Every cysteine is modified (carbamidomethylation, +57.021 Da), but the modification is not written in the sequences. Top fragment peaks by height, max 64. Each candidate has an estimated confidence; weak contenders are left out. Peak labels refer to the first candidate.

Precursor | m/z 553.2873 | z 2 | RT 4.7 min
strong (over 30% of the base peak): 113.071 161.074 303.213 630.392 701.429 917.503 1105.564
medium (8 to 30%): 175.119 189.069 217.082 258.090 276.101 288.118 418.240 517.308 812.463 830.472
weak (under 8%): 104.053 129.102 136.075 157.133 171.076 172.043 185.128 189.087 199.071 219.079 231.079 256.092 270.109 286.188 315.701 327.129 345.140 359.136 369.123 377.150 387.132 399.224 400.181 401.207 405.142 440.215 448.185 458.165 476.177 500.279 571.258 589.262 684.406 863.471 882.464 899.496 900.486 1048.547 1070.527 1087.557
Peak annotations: 175.119 [y(1)] | 303.213 [y(2)] | 418.240 [y(3)] | 517.308 [y(4)] | 630.392 [y(5)] | 315.701 [y(5) 2+] | 701.429 [y(6)] | 830.472 [y(7)] | 917.503 [y(8)] | 1048.547 [y(9)] | 189.069 [b(2)] | 276.101 [b(3)] | 405.142 [b(4)] | 476.177 [b(5)] | 589.262 [b(6)] | 286.188 [y(2)-NH3] | 500.279 [y(4)-NH3] | 684.406 [y(6)-NH3] | 812.463 [y(7)-H2O] | 899.496 [y(8)-H2O] | 258.090 [b(3)-H2O] | 387.132 [b(4)-H2O] | 458.165 [b(5)-H2O] | 571.258 [b(6)-H2O] | 161.074 [a(2)] | 377.150 [a(4)] | 448.185 [a(5)] | 1105.564 [p] | 157.133 [internal AL-CO] | 185.128 [internal AL] | 189.087 [internal SE-CO] | 199.071 [internal SE-H2O] | 217.082 [internal SE] | 219.079 [internal MS] | 270.109 [internal SEA-H2O] | 288.118 [internal SEA] | 399.224 [internal ALVD] | 104.053 [immonium M]
Shortlist:
- GMSEALVDKR - 99%
Molecular formula: C45H80N14O16S | Calculated mass: 1104.5597 Da | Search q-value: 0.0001 | Measured neutral mass: 1104.560 Da | Residues the ladder does not order: none

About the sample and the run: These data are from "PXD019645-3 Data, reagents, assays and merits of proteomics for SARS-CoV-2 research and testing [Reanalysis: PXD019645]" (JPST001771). The sample: material: cells. enzyme=trypsin. Spectra were acquired on Orbitrap Fusion Lumos.